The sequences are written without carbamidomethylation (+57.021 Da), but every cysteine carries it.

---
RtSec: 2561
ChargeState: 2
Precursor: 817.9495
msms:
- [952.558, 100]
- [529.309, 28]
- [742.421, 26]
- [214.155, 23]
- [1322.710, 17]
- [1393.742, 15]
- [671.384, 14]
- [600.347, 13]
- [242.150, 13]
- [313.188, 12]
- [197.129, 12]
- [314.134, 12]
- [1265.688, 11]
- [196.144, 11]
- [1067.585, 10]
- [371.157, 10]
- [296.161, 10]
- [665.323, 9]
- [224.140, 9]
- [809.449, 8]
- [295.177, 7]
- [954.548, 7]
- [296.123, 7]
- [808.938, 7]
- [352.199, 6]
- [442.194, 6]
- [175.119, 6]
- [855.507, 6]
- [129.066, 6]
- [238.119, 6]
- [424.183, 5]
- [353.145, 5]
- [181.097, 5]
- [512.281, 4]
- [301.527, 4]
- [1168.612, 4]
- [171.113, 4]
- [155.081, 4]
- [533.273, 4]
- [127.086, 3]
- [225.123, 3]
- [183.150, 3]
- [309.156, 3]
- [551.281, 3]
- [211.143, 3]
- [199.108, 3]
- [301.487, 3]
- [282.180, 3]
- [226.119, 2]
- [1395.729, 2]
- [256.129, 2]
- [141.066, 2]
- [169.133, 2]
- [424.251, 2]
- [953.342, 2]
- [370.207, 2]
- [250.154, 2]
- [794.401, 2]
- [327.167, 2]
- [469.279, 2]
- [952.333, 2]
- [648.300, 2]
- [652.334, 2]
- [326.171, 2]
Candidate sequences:
1) QLAGPTDPIAAAPGSIR: very high
Modified residues: none
Error: +3.5 ppm
Share of listed intensity explained: 82%
Bond coverage: 11 of 16
From protein: Nucleoside diphosphate kinase (ndk, A0ABY6I815)
Location: 88-104
Neutral mass: 1633.884 Da
Order not shown by the fragments: Q1-L2, P5-T6, P13-I16
Fragment annotation:
ion	m/z
int(GP-CO)	127.09
int(AG)	129.07
int(GP)	155.08
int(PT-CO)	171.11
y1	175.12
int(PT-H2O)	181.10
int(PI-CO)	183.15
int(PT)	199.11
int(PI)	211.14
a2	214.16
b2-H2O	224.14
b2-NH3	225.12
int(AGP)	226.12
int(GPT-H2O)	238.12
b2	242.15
int(GPT)	256.13
int(PIA)	282.18
b3-H2O	295.18
int(PTD-H2O)	296.12
b3-NH3	296.16
b3	313.19
int(PTD)	314.13
int(DPI)	326.17
int(AGPT)	327.17
b4-H2O	352.20
b4	370.21
int(GPTD)	371.16
y5-NH3	512.28
y5	529.31
b6-NH3	551.28
y6	600.35
b7-H2O	665.32
y7	671.38
y8	742.42
p-H2O++	808.94
y9	855.51
y10	952.56
y11	1067.59
y13	1265.69
y14	1322.71
y15	1393.74

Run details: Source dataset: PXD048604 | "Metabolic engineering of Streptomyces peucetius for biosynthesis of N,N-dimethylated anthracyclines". The sample originates from Streptomyces peucetius subsp. caesius. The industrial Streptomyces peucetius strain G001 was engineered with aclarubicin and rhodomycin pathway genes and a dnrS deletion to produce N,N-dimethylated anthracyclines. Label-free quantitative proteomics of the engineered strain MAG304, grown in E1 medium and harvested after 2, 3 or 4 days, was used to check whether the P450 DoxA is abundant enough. Cleavage enzyme: trypsin. Tandem mass spectra were obtained on Q Exactive HF by means of HCD fragmentation.